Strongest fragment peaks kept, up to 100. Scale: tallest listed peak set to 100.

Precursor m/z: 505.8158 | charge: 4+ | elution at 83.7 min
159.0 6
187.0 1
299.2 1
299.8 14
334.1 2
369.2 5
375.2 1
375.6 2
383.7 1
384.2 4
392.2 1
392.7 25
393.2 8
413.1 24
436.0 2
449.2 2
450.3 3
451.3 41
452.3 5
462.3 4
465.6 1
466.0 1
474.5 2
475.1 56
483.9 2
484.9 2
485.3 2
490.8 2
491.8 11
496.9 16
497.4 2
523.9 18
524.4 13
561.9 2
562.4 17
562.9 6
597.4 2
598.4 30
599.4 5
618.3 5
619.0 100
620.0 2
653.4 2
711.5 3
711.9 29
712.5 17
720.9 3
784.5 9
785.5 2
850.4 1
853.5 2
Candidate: (tmtpro)-DK(tmtpro)ASLIWFK(tmtpro), firm
Elemental formula: C78[13C]21H157N15[15N]6O22; Theoretical neutral mass: 2019.2339 Da; Precursor error: +0.1 ppm; Measured neutral mass: 2019.234 Da
Labelled peaks: y1 451.3 | y2 598.4 | y2++ 299.8 | y3 784.5 | y3++ 392.7 | y4++ 449.2 | b3++ 462.3 | b5++ 562.4 | b6++ 619.0 | b7++ 711.9 | b4-H2O++ or y5-H2O++ 496.9 | immonium W 159.0 | y1 isotope 452.3 | y2 isotope 599.4 | y3 isotope 785.5

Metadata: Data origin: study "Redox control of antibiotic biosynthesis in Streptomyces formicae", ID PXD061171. The biological source of the sample is Streptomyces formicae. Recorded for this sample: material: whole-cell biomass; medium: SFM agar; time: 5 days growth. The protease used was trypsin. Acquisition: CID on Orbitrap Eclipse. MS2 resolution: low (0.5 m/z tolerance).